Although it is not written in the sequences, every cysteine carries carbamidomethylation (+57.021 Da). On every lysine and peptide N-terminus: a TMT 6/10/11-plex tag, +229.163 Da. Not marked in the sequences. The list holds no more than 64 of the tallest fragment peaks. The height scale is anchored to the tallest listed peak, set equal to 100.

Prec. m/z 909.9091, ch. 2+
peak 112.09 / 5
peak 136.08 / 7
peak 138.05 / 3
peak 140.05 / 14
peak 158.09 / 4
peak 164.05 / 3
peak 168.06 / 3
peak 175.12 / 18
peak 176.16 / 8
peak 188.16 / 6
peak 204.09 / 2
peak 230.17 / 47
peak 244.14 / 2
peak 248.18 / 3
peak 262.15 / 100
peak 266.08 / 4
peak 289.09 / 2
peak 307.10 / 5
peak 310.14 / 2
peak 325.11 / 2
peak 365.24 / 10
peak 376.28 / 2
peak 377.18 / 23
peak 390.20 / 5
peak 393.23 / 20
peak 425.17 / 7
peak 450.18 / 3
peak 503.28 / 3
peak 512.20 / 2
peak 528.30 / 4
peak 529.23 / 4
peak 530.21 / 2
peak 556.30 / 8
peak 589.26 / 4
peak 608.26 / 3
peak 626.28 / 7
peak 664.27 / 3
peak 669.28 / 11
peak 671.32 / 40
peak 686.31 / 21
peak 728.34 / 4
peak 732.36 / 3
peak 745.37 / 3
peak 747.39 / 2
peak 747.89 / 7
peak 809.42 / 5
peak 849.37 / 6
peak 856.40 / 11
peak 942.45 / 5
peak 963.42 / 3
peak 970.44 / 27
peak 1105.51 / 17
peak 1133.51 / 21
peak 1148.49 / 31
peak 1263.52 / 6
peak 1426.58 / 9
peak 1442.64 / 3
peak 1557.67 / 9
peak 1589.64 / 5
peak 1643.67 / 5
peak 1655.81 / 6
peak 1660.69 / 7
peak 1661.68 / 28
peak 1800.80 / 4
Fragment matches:
175.12	y1 +R
262.15	y2 +S
377.18	y3 +D
589.26	y5 +PD
686.31	y6 +P
849.37	y7 +Y
963.42	y8 +N
1148.49	y10 +GQ
1263.52	y11 +D
1426.58	y12 +Y
393.23	b1 +Y
556.30	b2 +Y
671.32	b3 +D
728.34	b4 +G
856.40	b5 +Q
970.44	b6 +N
1133.51	b7 +Y
1442.64	b10 +PPD
1557.67	b11 +D
158.09	y1-NH3
244.14	y2-H2O
669.28	y6-NH3
365.24	a1
528.30	a2
942.45	a6
1105.51	a7
310.14	int PPD
425.17	int PPDD
512.20	int PPDDS
112.09	immonium R-NH3
136.08	immonium Y
230.17	intact tag
Proposed peptides:
* YYDGQNYPPDDSR, probability 99%
Modified residues: only the fixed ones; Chemical formula: C77[13C]4H112N19[15N]O28; Theoretical neutral mass: 1817.8059 Da; Share of listed intensity explained: 75%; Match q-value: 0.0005; Protein's organism: Nematostella vectensis; Precursor neutral mass: 1817.804 Da; Stretches of unproven order: P9-D10

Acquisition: organism=Nematostella vectensis. Conditions of this sample: material: decellularized mesoglea (extracellular matrix). The proteins underwent trypsin digestion. Tandem mass spectra were obtained on Q Exactive.